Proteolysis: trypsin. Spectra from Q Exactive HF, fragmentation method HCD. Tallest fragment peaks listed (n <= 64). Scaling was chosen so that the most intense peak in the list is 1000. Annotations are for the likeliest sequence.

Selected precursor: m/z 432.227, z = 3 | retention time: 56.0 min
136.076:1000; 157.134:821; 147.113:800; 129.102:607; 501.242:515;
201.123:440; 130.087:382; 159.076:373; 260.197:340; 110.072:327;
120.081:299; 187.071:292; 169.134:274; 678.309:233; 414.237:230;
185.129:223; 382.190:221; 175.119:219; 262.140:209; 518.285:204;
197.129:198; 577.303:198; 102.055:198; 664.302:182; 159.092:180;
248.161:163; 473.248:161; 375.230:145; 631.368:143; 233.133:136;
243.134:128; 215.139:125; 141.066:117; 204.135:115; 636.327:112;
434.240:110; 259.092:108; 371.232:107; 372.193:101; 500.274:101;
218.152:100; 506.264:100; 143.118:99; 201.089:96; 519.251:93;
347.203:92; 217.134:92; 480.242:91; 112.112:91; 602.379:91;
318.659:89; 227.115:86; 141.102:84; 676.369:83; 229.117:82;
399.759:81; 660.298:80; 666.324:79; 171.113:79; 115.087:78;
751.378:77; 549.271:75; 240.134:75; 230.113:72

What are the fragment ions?
136.08 immonium Y, 147.11 y1, 129.10 y1-H2O, 501.24 b4, 130.09 y1-NH3, 260.20 y2, 518.29 y4, 102.06 immonium E, 664.30 b5, 473.25 a4, 631.37 y5, 371.23 y3-H2O, 500.27 y4-H2O, 227.12 b2-NH3

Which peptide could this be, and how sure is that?
SRQEYLEELK - 0.99